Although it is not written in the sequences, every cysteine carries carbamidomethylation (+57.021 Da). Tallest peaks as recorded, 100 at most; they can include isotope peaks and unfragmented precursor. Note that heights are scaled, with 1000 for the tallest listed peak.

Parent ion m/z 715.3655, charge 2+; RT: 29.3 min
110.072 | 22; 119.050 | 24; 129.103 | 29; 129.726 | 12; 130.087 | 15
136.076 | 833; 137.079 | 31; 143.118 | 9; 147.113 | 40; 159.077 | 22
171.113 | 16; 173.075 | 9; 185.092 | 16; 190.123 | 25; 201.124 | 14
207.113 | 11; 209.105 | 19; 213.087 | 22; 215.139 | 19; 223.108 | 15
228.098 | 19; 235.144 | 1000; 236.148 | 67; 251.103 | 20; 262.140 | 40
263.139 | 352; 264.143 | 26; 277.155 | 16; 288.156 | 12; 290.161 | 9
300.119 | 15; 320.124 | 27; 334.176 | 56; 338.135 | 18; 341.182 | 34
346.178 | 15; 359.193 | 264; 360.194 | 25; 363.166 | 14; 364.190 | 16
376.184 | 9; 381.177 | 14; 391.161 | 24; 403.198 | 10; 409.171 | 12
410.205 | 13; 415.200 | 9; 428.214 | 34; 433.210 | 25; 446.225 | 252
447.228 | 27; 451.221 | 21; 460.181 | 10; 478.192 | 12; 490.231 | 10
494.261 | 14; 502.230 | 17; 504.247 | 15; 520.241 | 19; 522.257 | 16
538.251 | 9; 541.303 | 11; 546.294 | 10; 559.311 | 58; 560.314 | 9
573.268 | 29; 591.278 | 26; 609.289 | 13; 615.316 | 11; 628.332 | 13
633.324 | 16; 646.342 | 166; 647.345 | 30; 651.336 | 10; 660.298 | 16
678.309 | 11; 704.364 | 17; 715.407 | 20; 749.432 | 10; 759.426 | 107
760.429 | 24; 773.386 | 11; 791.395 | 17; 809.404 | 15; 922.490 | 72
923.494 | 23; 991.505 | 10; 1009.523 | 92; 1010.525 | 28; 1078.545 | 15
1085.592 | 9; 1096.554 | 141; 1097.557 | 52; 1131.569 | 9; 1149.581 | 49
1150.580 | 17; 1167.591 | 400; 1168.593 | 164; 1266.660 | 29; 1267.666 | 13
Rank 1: YVASSYLSLSPDK
P(correct): 99%
Modifications: none
Chemical formula: C65H100N14O22
Calculated monoisotopic mass: 1428.7137 Da
Share of listed intensity explained: 89%
Bond coverage: 12 of 12
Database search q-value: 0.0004
Observed mass: 1428.716 Da
Residues the ladder does not order: none
Explained peaks: 147.113 y1, 262.140 y2, 359.193 y3, 446.225 y4, 559.311 y5, 646.342 y6, 759.426 y7, 922.490 y8, 1009.523 y9, 1096.554 y10, 1167.591 y11, 1266.660 y12, 263.139 b2, 334.176 b3, 129.103 y1-H2O, 130.087 y1-NH3, 341.182 y3-H2O, 428.214 y4-H2O, 541.303 y5-H2O, 628.332 y6-H2O, 991.505 y9-H2O, 1078.545 y10-H2O, 1149.581 y11-H2O, 403.198 b4-H2O, 490.231 b5-H2O, 235.144 a2, 143.118 int VA-CO, 159.077 int AS, 171.113 int VA, 185.092 int SP, 201.124 int LS, 213.087 int PD, 223.108 int SY-CO, 251.103 int SY, 277.155 int YL, 288.156 int SLS, 300.119 int SPD, 320.124 int SSY-H2O, 338.135 int SSY, 346.178 int SYL-H2O, 364.190 int SYL, 409.171 int ASSY, 451.221 int SSYL, 136.076 Imm-Y, 137.079 Imm-Y M+1, 236.148 a2 M+1, 264.143 b2 M+1, 360.194 y3 M+1, 447.228 y4 M+1, 560.314 y5 M+1, 647.345 y6 M+1, 760.429 y7 M+1, 923.494 y8 M+1, 1010.525 y9 M+1, 1097.557 y10 M+1, 1150.580 y11-H2O M+1, 1168.593 y11 M+1, 1267.666 y12 M+1

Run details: This sample is of Ursus arctos arctos origin. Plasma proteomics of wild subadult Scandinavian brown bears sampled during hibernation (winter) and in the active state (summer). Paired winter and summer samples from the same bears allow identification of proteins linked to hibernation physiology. Recorded for this sample: material: blood plasma (EDTA); extract: 50K MWCO filter permeate. The protein sample was treated with trypsin for digestion. The peptide ions were fragmented by HCD; the mass spectrometer was Q Exactive HF.